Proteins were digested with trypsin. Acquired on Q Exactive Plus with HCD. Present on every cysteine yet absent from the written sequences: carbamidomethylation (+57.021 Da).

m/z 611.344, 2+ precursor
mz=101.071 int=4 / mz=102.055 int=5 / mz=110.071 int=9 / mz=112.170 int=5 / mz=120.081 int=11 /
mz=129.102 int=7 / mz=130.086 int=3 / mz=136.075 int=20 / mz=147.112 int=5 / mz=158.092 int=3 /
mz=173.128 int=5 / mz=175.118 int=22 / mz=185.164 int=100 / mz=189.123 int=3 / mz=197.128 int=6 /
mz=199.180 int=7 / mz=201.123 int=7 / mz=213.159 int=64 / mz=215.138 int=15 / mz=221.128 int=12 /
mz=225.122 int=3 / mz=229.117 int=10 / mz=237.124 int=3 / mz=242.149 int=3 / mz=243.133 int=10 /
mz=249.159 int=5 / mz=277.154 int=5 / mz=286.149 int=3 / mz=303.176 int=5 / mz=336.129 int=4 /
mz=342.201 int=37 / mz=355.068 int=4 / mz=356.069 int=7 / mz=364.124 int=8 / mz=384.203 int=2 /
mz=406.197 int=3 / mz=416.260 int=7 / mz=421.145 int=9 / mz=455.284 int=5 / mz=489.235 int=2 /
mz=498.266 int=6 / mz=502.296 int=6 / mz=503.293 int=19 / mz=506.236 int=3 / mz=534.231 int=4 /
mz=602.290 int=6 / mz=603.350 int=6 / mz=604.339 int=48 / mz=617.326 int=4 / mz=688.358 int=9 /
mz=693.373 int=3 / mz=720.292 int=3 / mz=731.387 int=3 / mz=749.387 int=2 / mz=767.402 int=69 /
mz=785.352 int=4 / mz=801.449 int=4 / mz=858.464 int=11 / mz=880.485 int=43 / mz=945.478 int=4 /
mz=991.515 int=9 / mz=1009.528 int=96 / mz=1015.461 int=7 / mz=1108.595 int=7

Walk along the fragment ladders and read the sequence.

Precursor m/z 611.344 at 2+ works out to 1220.673 Da neutral mass.

y ions: C-terminus first, starting mass water plus a proton (19.018):
y1 175.118: +156.100 = R
y2 303.176: +128.058 = Q
y3 416.260: +113.084 = L/I
y4 503.293: +87.033 = S
y5 604.339: +101.046 = T
y6 767.402: +163.063 = Y
y7 880.485: +113.083 = L/I
y8 1009.528: +129.043 = E
y9 1108.595: +99.067 = V
What remains between the final y ion and the whole peptide (MH+)? 113.09 = L/I

In the b series, reading runs from the N-terminus and begins at a proton (1.007):
b2 213.159: +212.152 = tentatively L/I + V, order unknown
b3 342.201: +129.042 = E
b4 455.284: +113.083 = L/I

The peptide comes out as LVELYTSLQR, calculated mass 1220.676 Da. Telling L from I takes more than these masses.

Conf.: very strong
Interpreted peaks: 101.07 immonium Q, 102.06 immonium E, 136.08 immonium Y, 158.09 y1-NH3, 173.13 int. SL-CO, 175.12 y1, 185.16 a2, 201.12 int. SL, 213.16 b2, 215.14 int. EL-CO, 225.12 int. EL-H2O, 229.12 int. VE, 242.15 int. LQ, 243.13 int. EL, 249.16 int. LY-CO, 277.15 int. LY, 286.15 y2-NH3, 303.18 y2, 342.20 b3, 384.20 y6 2+, 406.20 int. ELY, 416.26 y3, 455.28 b4, 503.29 y4, 604.34 y5, 749.39 y6-H2O, 767.40 y6, 880.49 y7, 991.52 y8-H2O, 1009.53 y8, 1108.60 y9